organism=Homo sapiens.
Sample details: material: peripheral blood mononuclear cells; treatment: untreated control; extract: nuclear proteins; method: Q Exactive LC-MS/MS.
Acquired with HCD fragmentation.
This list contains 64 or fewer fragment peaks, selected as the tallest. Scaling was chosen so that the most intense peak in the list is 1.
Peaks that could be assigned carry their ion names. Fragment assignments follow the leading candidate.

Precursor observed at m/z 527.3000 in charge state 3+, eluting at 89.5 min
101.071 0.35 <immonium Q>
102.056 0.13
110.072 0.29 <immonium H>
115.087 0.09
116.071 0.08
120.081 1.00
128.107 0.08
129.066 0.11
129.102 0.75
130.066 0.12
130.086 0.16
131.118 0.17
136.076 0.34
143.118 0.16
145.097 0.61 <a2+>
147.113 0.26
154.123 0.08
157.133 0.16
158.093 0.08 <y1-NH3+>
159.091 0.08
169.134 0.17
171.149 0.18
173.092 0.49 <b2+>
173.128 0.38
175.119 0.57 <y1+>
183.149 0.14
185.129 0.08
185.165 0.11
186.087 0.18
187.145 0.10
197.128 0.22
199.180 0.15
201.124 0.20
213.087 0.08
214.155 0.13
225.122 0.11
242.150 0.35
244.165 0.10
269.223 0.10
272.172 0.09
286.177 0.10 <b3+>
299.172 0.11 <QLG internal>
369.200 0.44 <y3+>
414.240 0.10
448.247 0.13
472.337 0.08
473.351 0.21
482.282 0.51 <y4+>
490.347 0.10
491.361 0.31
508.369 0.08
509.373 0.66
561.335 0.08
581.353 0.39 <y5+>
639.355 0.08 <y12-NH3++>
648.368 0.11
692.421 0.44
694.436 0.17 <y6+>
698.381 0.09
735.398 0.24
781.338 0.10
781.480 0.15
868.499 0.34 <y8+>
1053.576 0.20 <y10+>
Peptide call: TALQLGQSSLVLGHR [almost certain, 99%]
Modifications: none
Theoretical neutral mass: 1578.8842 Da
Precursor mass error: -3.8 ppm
Intensity explained: 33%
Protein match: Nuclear pore membrane glycoprotein 210 (NUP210, Q8TEM1)
Species: Homo sapiens
Precursor neutral mass: 1578.878 Da
Order not fixed by the main ion series: T1-A2, Q4-L5, G6-Q7, G13-H14